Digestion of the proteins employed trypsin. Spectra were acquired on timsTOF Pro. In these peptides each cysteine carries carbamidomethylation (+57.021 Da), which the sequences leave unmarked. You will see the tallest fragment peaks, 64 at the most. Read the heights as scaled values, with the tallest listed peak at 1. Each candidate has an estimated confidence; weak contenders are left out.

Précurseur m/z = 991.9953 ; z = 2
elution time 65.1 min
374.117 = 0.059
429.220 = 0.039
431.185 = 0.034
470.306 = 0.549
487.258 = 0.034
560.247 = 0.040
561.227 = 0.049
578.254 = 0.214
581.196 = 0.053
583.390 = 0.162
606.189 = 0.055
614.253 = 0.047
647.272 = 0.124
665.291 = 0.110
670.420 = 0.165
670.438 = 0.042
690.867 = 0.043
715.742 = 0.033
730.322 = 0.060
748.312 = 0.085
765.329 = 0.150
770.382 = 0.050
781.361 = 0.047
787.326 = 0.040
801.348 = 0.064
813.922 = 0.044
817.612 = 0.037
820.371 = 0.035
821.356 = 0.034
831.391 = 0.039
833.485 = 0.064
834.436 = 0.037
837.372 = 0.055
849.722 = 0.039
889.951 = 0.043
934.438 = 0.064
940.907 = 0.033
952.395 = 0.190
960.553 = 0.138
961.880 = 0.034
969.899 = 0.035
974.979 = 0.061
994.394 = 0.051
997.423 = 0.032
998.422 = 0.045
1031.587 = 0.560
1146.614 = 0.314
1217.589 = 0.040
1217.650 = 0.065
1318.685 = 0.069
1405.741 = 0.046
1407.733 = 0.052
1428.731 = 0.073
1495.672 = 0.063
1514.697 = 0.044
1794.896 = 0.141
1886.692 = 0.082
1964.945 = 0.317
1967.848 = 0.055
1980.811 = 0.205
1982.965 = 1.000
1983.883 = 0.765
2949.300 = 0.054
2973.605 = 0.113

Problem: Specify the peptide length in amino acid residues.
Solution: 18 residues.

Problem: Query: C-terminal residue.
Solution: That is arginine (R).

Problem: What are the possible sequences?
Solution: STQNFSTADPTYSIPVVR
Est. probability: 99%
Runners-up: none in contention

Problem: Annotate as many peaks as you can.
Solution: 431.185 b4 | 470.306 y4 | 560.247 b5-18 | 561.227 b5-17 | 578.254 b5 | 583.390 y5 | 647.272 b6-18 | 665.291 b6 | 670.420 y6 | 833.485 y7 | 837.372 b8 | 952.395 b9 | 1031.587 y9 | 1146.614 y10 | 1217.650 y11 | 1318.685 y12 | 1405.741 y13 | 1495.672 b14-18 | 1794.896 y16 | 1982.965 precursor

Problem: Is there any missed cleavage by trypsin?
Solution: Zero.

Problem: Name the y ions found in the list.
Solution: y4, y5, y6, y7, y9, y10, y11, y12, y13 and y16.